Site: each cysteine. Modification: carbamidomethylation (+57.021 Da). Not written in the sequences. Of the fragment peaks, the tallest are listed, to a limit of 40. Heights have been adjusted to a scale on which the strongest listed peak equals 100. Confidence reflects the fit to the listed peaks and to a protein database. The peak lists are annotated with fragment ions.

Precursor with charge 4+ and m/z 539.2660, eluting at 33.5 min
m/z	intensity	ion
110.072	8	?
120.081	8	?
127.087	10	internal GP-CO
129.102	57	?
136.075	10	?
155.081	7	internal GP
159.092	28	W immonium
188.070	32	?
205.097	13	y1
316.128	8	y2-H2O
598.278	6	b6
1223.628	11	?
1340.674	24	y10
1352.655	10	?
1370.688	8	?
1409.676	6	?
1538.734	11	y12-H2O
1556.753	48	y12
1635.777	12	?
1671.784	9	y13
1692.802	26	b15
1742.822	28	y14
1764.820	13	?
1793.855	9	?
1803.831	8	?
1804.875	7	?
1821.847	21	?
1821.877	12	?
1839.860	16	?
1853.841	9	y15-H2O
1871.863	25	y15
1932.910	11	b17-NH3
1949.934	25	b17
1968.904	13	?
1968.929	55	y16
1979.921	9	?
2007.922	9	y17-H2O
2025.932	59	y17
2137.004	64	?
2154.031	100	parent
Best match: KGPEADSEWRRGPPEKEW
How sure: firm
Not ruled out: n/a
Error: +2.7 ppm
Bond coverage: 9 of 17
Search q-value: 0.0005
Protein's organism: Mus musculus
Residues whose order the peaks leave open: S7-E8, W9-E15, K16-E17

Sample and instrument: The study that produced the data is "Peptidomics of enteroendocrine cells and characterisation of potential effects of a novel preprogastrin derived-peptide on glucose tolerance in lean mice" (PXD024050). The sample under study is from Mus musculus. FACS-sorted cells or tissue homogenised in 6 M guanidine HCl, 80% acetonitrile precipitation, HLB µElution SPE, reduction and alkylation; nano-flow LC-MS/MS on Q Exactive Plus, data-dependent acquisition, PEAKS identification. Prep note: protease digestion skipped.